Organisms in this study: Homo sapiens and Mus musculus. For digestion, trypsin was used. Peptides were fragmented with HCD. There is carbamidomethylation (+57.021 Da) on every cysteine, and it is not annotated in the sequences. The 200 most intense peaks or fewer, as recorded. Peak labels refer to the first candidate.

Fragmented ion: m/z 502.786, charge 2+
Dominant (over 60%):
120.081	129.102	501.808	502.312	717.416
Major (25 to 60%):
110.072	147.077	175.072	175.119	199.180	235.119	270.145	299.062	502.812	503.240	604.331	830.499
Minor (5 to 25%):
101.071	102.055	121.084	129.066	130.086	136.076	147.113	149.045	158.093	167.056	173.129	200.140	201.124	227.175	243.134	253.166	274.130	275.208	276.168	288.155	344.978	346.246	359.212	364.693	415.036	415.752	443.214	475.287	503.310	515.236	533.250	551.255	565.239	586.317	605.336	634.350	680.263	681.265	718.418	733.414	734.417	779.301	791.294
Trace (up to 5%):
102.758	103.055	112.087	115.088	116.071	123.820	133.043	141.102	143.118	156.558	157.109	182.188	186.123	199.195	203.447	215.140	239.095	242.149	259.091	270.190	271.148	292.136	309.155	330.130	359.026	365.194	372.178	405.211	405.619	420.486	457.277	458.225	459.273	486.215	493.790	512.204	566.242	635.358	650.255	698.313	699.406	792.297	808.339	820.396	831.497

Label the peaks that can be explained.
immonium E = 102.06, y1-H2O = 129.10, y1-NH3 = 130.09, a2 = 147.08, y1 = 147.11, b2 = 175.07, b3-H2O = 270.15, b3-H2O iso1 = 271.15, y2 = 275.21, b3 = 288.16, internal-EEA = 330.13, y3 = 346.25, y6(2+) = 359.21, internal-IEE = 372.18, y7(2+) = 415.75, internal-IEEA = 443.21, y4-H2O = 457.28, internal-EEAK = 458.23, y8(2+) = 459.27, y4 = 475.29, y5-H2O = 586.32, y5 = 604.33, y5 iso1 = 605.34, y6-H2O = 699.41, y6 = 717.42, y6 iso1 = 718.42, y7 = 830.50, y7 iso1 = 831.50

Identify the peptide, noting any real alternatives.
SSLIEEAKK (almost certain)

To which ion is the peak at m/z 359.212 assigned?
At m/z 359.212: y6(2+), corresponding to the last 6 residues (IEEAKK), charge 2+.

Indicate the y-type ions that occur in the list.
y1, y2, y3, y4, y5, y6, y7 and y8.